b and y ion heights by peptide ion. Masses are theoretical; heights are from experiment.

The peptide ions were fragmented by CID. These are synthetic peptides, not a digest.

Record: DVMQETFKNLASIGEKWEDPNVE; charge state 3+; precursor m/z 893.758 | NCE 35
1054.012 <1000> b18++
1111.525 <1000> b19++
1217.073 <518> b21++
573.251 <185> y5
458.225 <136> y4
1266.607 <136> b22++
989.491 <111> b17++
1202.532 <74> y10
767.882 <49> b14++
639.313 <37> b11++
702.294 <37> y6
739.371 <37> b13++
832.403 <37> b15++
1016.468 <37> y8
603.244 <25> b5
682.829 <25> b12++
1145.511 <25> y9
1277.620 <25> b11
1477.736 <25> b13
851.360 <12> b7
1103.537 <12> y19++

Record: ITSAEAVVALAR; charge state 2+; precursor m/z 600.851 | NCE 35
986.563 <1000> y10
529.346 <900> y5
430.277 <775> y4
699.451 <675> y7
628.414 <638> y6
359.240 <500> y3
828.494 <462> y8
842.462 <425> b9
672.356 <375> b7
573.288 <312> b6
771.425 <300> b8
502.251 <262> b5
246.156 <225> y2
955.546 <225> b10
899.531 <200> y9
215.139 <162> b2
544.309 <112> y11++
1087.611 <100> y11
493.785 <75> y10++
1026.583 <75> b11
373.208 <62> b4
314.711 <38> y6++
414.751 <38> y8++
450.269 <38> y9++
175.119 <25> y1
302.171 <25> b3

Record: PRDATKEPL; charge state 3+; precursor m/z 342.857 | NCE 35
448.235 <1000> b8++
399.709 <300> b7++
185.098 <150> b3++
229.155 <150> y2
486.292 <150> y4
132.102 <125> y1
220.616 <125> b4++
271.140 <125> b5++
440.225 <125> b4
369.188 <100> b3
294.174 <75> y5++
465.256 <75> y8++
587.340 <75> y5
254.161 <50> b2
335.188 <50> b6++
541.273 <50> b5
658.377 <25> y6

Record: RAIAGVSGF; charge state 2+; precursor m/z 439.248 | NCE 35
568.357 <1000> b6
310.140 <650> y3
166.086 <420> y1
712.410 <410> b8
655.389 <380> b7
223.108 <250> y2
412.267 <130> b4
466.230 <80> y5
356.709 <70> b8++
341.230 <50> b3
469.288 <40> b5
537.267 <40> y6
409.208 <30> y4
650.351 <30> y7
228.146 <20> b2

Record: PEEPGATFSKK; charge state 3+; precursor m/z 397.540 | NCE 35
509.308 <1000> y4
305.682 <890> y5++
510.219 <790> b5
581.257 <770> b6
362.240 <580> y3
610.356 <450> y5
356.145 <430> b3
418.237 <410> y8++
227.103 <270> b2
547.280 <210> y10++
522.753 <190> b10++
682.304 <150> b7
482.759 <130> y9++
147.113 <110> y1
369.711 <50> y7++
275.208 <40> y2
681.393 <40> y6
835.467 <40> y8
738.414 <30> y7
453.198 <20> b4
829.373 <10> b8
916.405 <10> b9

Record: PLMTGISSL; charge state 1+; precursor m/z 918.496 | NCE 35
613.338 <1000> b6
577.319 <350> y6
700.370 <350> b7
500.254 <340> b5
787.402 <300> b8
708.360 <200> y7
443.232 <180> b4
342.185 <90> b3
476.271 <30> y5
306.166 <20> y3
821.444 <10> y8

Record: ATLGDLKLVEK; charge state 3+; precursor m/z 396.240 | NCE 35
507.813 <1000> y9++
365.247 <340> y6++
451.271 <120> y8++
558.337 <80> y10++
173.092 <70> b2
458.225 <30> b5
488.308 <10> y4